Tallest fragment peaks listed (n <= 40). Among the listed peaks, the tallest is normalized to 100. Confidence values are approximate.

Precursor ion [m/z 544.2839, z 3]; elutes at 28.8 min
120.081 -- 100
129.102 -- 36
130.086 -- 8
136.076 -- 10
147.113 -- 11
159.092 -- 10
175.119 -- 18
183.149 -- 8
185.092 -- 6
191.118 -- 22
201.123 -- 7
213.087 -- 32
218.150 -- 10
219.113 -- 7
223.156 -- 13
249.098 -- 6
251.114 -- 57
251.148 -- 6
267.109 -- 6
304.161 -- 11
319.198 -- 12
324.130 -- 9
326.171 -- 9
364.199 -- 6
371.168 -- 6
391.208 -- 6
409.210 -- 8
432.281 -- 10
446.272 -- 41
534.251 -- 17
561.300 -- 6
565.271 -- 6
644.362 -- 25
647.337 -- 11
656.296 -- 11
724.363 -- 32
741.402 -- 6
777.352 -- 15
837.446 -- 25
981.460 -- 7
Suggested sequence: FADGRTEPIPDITAK
Match confidence: almost certain
Mods: none | Calculated monoisotopic mass: 1629.8362 Da | Precursor mass error: -3.9 ppm | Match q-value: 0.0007 | Protein: Uncharacterized protein (AA0117_g10451, A0A177DF31) | Protein positions: 87-101 | Measured neutral mass: 1629.830 Da | Residues whose order the peaks leave open: F1-A2, D3-E7, P8-I9, P10-D11
Fragment matches:
120.08	imm F
129.10	y1-H2O
644.36	y6
191.12	a2
777.35	b7
319.20	y3
147.11	y1
432.28	y4
218.15	y2
326.17	IPD internal
130.09	y1-NH3
201.12	y2-NH3
219.11	b2

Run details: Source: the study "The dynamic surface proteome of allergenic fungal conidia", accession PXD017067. Experimental condition: organism: Alternaria alternata; material: resting conidia. Enzyme used for proteolysis: trypsin. Which instrument? Q Exactive.